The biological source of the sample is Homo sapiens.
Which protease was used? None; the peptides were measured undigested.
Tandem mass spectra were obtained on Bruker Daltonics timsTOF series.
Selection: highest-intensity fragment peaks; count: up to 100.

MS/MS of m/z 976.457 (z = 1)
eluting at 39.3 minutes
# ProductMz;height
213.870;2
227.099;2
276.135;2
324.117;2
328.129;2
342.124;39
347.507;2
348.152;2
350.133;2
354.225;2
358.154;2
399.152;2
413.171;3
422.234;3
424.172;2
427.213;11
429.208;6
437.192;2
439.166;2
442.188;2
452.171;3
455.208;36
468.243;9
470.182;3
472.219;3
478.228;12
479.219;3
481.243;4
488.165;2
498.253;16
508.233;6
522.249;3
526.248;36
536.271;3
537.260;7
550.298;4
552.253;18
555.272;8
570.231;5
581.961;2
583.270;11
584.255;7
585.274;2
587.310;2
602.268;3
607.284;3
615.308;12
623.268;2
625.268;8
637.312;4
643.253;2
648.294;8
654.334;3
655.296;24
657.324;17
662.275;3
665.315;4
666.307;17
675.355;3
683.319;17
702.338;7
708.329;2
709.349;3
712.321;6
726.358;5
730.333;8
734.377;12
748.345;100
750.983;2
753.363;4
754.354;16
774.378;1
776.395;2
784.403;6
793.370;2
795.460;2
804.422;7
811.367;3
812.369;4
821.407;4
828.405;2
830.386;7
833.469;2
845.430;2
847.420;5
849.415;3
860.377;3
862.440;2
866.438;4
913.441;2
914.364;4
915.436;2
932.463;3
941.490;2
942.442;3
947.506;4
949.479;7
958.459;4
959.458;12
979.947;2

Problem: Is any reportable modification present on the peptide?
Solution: No modification to report.

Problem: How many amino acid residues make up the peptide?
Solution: The peptide is 9 residues long.

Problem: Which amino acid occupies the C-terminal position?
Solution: Phenylalanine (F)

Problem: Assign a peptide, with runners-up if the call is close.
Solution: EVPEDLAGF 0.99

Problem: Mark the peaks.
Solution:
  276.135 y(3)-H2O
  324.117 int(PED-H2O)
  342.124 int(PED)
  358.154 int(EDL)
  427.213 a(4)
  437.192 b(4)-H2O
  455.208 b(4)
  522.249 y(5)
  526.248 int(PEDLA)
  570.231 b(5)
  583.270 int(PEDLAG)
  665.315 b(6)-H2O
  683.319 b(6)
  726.358 a(7)
  730.333 y(7)-H2O
  748.345 y(7)
  754.354 b(7)
  793.370 b(8)-H2O
  811.367 b(8)
  847.420 y(8)
  958.459 parent-H2O

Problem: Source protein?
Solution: Proliferation marker protein Ki-67 (MKI67, P46013), residues 1705 to 1713.

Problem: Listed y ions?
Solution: y5, y7 and y8.

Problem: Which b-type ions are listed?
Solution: b4, b5, b6, b7 and b8.